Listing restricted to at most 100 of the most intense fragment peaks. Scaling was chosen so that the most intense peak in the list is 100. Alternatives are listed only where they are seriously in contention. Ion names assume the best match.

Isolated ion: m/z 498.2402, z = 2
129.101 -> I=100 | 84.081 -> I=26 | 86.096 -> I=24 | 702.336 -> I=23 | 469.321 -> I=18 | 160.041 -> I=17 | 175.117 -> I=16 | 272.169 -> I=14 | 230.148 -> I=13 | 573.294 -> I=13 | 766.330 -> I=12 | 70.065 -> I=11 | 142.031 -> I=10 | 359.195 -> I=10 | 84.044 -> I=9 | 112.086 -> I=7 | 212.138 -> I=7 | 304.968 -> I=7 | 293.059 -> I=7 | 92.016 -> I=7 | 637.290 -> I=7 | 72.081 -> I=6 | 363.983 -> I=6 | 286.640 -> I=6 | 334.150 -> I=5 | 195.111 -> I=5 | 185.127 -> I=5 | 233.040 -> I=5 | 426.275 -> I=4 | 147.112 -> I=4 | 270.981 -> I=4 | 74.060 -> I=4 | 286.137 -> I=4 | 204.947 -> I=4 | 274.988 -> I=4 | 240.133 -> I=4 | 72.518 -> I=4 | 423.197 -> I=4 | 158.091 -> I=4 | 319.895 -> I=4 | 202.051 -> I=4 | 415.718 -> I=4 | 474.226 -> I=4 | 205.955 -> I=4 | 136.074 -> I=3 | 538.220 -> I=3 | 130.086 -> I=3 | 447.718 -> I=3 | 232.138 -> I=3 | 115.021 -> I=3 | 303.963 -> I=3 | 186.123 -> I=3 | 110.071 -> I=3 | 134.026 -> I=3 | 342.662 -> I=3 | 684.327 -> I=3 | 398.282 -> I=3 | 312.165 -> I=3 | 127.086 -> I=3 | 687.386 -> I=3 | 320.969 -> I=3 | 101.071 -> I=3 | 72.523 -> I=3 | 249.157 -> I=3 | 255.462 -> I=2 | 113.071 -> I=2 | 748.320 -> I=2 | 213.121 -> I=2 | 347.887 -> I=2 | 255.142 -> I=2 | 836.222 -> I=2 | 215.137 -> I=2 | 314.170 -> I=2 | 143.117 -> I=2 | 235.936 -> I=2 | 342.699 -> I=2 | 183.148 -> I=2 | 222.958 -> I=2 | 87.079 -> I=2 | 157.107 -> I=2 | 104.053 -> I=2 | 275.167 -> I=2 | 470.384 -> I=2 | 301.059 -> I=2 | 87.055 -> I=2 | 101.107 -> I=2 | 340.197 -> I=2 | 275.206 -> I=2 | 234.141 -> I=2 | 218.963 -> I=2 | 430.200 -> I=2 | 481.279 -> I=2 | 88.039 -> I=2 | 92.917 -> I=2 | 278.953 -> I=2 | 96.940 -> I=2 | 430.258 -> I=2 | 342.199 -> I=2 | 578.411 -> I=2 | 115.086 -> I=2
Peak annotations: V immonium = 72.081, a1 = 74.060, E-H2O immonium = 84.044, K-NH3 immonium = 84.081, D immonium = 88.039, K immonium = 101.107, M immonium = 104.053, R-NH3 immonium = 112.086, y1-H2O = 157.107, y1-NH3 = 158.091, y1 = 175.117, b2-H2O = 212.138, b2-NH3 = 213.121, b2 = 230.148, b3 = 359.195, y7-CH4SO^2+ = 415.718, y3 = 423.197, y7^2+ = 447.718, y4-CH4SO = 474.226, y4 = 538.220, b5 = 573.294, y5 = 637.290, y6-CH4SO = 702.336, y6-H2O = 748.320, y6 = 766.330
Proposed sequence: TKEVDTM(ox)R (firm)
Modified residues: oxidation on M7
Formula: C39H70N12O16S
Theoretical neutral mass: 994.4753 Da
Error: -9.5 ppm
Explained intensity: 32%
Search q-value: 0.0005
From protein: Glutamine synthetase (glnA, A0A0K2G9R8)
Protein's organism: Nitrospira moscoviensis
Precursor neutral mass: 994.466 Da

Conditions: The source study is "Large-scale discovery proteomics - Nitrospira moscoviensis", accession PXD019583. Organism: Nitrospira moscoviensis. The sample: run type: fraction series; strain: M-1; genome: NZ_CP011801.1; material: cells; medium: NOB mineral salts medium with nitrite; setting: membrane bioreactor, steady state; extract: soluble protein fraction, high pH reversed-phase fractionated; fraction: high pH fraction 1. Digest: trypsin. MS/MS acquired on Q Exactive.